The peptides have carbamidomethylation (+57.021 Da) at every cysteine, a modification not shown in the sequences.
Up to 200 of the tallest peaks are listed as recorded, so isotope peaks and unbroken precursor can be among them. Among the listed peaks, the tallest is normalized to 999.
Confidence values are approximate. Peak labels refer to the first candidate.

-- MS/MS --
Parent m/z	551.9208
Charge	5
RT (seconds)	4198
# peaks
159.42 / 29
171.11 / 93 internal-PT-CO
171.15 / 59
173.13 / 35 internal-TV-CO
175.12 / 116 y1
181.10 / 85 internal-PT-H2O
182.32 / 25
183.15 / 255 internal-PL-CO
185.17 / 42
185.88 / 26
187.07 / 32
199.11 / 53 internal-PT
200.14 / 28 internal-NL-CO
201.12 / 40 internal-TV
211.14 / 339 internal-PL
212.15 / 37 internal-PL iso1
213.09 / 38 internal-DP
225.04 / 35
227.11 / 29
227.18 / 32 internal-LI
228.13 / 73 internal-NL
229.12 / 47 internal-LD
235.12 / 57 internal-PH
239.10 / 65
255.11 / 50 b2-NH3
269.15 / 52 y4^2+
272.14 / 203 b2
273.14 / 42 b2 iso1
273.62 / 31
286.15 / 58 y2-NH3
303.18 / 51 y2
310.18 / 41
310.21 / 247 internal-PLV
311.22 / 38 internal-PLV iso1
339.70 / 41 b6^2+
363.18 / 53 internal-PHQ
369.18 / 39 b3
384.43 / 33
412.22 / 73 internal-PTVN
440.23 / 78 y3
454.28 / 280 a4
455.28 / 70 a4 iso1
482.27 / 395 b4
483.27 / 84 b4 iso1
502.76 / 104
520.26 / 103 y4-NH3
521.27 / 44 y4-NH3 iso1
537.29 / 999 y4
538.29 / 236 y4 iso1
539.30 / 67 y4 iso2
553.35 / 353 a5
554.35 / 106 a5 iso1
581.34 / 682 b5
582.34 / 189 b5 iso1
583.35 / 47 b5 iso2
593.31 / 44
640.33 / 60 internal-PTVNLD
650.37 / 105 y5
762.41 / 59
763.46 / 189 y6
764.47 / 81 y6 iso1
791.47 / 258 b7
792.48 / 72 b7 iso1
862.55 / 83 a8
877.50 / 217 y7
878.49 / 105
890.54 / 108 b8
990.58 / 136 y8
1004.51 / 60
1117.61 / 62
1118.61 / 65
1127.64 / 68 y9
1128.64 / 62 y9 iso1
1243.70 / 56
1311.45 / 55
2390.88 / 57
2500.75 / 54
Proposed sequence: RDPLVPLVVPTVNLDHLNLIPHQR
Probability correct: 99%
Modified residues: none
Theoretical neutral mass: 2754.5657 Da
Bond coverage: 16 of 23
Protein: Aspartate-semialdehyde dehydrogenase (MMYC01_207305, A0A175VYF7)
Protein positions: 62-85
Protein's organism: Madurella mycetomatis
Neutral mass: 2754.568 Da
Order not fixed by the main ion series: R1-D2, V9-D15

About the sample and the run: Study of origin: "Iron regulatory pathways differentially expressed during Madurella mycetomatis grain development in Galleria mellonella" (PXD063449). Species sampled: Madurella mycetomatis. Sample details: strain: MM55; material: mycelia; treatment: iron limitation; time: 7 days; medium: iron-deplete yeast nitrogen base with glucose and glutamine, pH 6.5; extract: SDS lysate, FASP tryptic digest. The proteins underwent trypsin digestion. The measurements used Q Exactive as the mass spectrometer and HCD for fragmentation.